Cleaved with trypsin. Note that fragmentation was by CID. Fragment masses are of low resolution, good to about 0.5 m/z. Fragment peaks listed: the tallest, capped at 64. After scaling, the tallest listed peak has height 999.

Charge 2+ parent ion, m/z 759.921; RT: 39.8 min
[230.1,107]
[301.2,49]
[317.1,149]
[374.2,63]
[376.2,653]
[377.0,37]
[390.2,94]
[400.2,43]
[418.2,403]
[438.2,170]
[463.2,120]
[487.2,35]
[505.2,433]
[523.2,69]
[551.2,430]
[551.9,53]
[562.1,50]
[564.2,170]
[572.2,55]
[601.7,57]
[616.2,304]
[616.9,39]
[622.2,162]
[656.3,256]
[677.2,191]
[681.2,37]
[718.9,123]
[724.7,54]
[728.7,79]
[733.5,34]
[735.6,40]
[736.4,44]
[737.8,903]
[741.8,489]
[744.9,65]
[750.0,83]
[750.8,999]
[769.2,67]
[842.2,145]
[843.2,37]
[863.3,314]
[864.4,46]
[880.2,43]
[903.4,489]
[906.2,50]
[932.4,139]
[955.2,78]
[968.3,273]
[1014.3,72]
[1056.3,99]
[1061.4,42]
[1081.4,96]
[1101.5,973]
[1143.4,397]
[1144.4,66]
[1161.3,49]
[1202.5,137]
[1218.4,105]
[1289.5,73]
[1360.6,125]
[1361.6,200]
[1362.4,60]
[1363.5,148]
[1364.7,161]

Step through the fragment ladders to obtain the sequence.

A neutral mass of 1517.827 Da follows from the precursor at m/z 759.921 with charge 2+.

y fragments, read from the C-terminus, starting with one water and one proton (19.018):
y1 376.2: +357.2 = K(+229.16)
y2 505.2: +129.0 = E
y 656.3: +151.1 = a stretch that the mass alone does not identify
y 769.2: +112.9 = L/I
y 968.3: +199.1 = a mass that would fit A + Q
y 1081.4: +113.1 = L/I
y 1218.4: +137.0 = H
From the last y ion up to MH+: 300.4 = A with the terminal +229.16

b series (read from the N-terminus; start 1.007, a proton):
b1 301.2: +300.2 = A with the terminal +229.16
b2 438.2: +137.0 = H
b3 551.2: +113.0 = L/I
b4 622.2: +71.0 = A
b6 863.3: +241.1 = a mass that would fit L/I + Q
b 1014.3: +151.0 = a stretch that the mass alone does not identify
b 1143.4: +129.1 = E
Gap between the last b ion and the whole peptide (MH+, less water): 357.4 = K(+229.16)

Given the precursor mass, the b ion at 622.2 and the y ion at 769.2 break bonds that are 128.4 apart: Q

Reading, N- to C-terminus: (+229.16)-AHLAQL[151.0 Da]EK(+229.16) (unresolved stretches are given as masses). Each L may be isoleucine.

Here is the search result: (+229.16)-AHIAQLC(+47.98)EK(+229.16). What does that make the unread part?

151.0: C(+47.98), 150.994 by calculation
Its calculated mass is 1517.828 Da, and the precursor gives 1517.827.

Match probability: 90%
Interpreted peaks: y1 = 376.2, y2 = 505.2, y3 = 656.3, y4 = 769.2, y6 = 968.3, y7 = 1081.4, y8 = 1218.4, b1 = 301.2, b2 = 438.2, b3 = 551.2, b4 = 622.2, b6 = 863.3, b7 = 1014.3, b8 = 1143.4, y2-H2O = 487.2, y5-NH3 = 880.2, b5-NH3 = 733.5, a3 = 523.2, p-H2O 2+ = 750.8, b6 13C = 864.4, b8 13C = 1144.4